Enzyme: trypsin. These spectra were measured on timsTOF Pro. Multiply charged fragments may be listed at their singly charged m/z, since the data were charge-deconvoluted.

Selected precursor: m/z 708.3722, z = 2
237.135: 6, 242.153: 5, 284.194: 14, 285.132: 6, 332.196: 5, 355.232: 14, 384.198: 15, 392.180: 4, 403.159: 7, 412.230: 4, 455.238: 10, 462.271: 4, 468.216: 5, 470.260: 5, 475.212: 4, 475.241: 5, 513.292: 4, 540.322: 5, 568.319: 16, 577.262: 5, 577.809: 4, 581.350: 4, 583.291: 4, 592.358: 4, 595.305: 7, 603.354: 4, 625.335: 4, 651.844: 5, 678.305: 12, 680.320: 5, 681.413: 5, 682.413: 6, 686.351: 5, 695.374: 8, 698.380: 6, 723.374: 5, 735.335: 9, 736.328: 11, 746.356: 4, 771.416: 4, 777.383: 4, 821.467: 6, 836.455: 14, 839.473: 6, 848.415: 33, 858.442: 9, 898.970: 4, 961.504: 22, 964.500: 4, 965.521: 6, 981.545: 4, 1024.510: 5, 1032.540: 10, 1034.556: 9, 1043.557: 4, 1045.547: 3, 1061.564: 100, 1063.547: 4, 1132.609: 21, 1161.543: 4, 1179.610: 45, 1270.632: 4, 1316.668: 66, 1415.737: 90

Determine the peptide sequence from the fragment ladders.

The precursor at m/z 708.3722, charge 2+, has a neutral mass of 1414.730 Da.

The y ions, taken from the C-terminus, build up from water plus a proton (19.018):
y? 577.262: +558.244 = a gap (residues unknown)
y? 678.305: +101.043 = T
y? 735.335: +57.030 = G
y? 848.415: +113.080 = L/I
y? 961.504: +113.089 = L/I
y? 1032.540: +71.036 = A
y? 1179.610: +147.070 = F
y? 1316.668: +137.058 = H
MH+ exceeds the last y ion by 99.07, corresponding to V

Reading the b ions from the N-terminus, with a proton (1.007) as the start:
b2 237.135: +236.128 = perhaps H + V (order unknown)
b3 384.198: +147.063 = F
b4 455.238: +71.040 = A
b5 568.319: +113.081 = L/I
b6 681.413: +113.094 = L/I
b8 839.473: +158.060 = perhaps A + S, or G + T (order unknown)
From the last b ion to the whole peptide (MH+, less water): 558.25 = a gap (residues unknown)

The steps fix VHFALLGT[558.244], where a mass stands for residues that they leave open. Each L may be isoleucine.

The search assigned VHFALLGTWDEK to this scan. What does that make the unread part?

558.244: WDEK, 558.244 by calculation
Whole peptide: calculated 1414.725 Da, measured 1414.730.

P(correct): 99%
Interpreted peaks: 577.262 is y4, 678.305 is y5, 735.335 is y6, 848.415 is y7, 961.504 is y8, 1032.540 is y9, 1179.610 is y10, 1316.668 is y11, 237.135 is b2, 384.198 is b3, 455.238 is b4, 568.319 is b5, 681.413 is b6, 839.473 is b8, 513.292 is b9++, 821.467 is b8-H2O, 1415.737 is precursor, 332.196 is int FAL